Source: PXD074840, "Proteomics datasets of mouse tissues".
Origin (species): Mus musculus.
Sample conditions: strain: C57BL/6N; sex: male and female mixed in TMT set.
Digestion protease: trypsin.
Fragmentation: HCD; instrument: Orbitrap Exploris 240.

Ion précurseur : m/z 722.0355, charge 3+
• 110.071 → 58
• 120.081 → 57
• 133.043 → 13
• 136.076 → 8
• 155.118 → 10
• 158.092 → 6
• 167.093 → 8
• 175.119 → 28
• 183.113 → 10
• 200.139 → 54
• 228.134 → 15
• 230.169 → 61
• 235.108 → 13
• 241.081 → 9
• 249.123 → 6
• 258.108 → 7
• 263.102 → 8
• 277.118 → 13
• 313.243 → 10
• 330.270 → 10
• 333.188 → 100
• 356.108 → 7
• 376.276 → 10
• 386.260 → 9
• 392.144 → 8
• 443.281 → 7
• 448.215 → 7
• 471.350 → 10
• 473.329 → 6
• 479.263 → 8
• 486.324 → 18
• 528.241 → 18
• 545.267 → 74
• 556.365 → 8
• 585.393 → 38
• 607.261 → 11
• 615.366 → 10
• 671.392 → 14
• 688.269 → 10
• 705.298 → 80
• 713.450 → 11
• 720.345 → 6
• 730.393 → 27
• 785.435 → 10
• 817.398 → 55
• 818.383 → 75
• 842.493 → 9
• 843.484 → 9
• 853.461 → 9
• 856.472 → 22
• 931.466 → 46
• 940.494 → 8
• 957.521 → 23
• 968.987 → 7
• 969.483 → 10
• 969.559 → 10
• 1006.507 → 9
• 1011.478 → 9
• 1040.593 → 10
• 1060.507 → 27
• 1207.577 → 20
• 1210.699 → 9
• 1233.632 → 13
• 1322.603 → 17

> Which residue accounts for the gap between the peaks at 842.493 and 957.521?
It works out to 115.028, which fits aspartate (D) (residue mass 115.027).

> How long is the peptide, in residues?
Its length is 16 residues.

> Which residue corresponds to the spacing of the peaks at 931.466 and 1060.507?
Spacing 129.041 -> glutamate (E), residue mass 129.043.

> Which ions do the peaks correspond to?
175.119: y1+ | 333.188: y3+ | 448.215: y4+ | 545.267: y5+ | 705.298: y6+ | 818.383: y7+ | 931.466: y8+ | 1060.507: y9+ | 1207.577: y10+ | 1322.603: y11+ | 968.987: y14++ | 228.134: b2+ | 585.393: b3+ | 713.450: b4+ | 842.493: b5+ | 957.521: b6+ | 479.263: b6++ | 1233.632: b8+ | 158.092: y1-NH3+ | 528.241: y5-NH3+ | 688.269: y6-NH3+ | 940.494: b6-NH3+ | 200.139: a2+ | 235.108: int DF-CO | 249.123: int FE-CO | 258.108: int QE | 263.102: int DF | 277.118: int FE | 392.144: int EDF | 471.350: int LK[+229.1629] | 486.324: int K[+229.1629]Q | 615.366: int K[+229.1629]QE | 730.393: int K[+229.1629]QED | 120.081: F immonium | 133.043: C(cam) immonium | 230.169: cleaved tag | 969.483: y14++ 13C

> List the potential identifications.
NLK[+229.1629]QEDFELLC[+57.0215]PDGTR, 0.99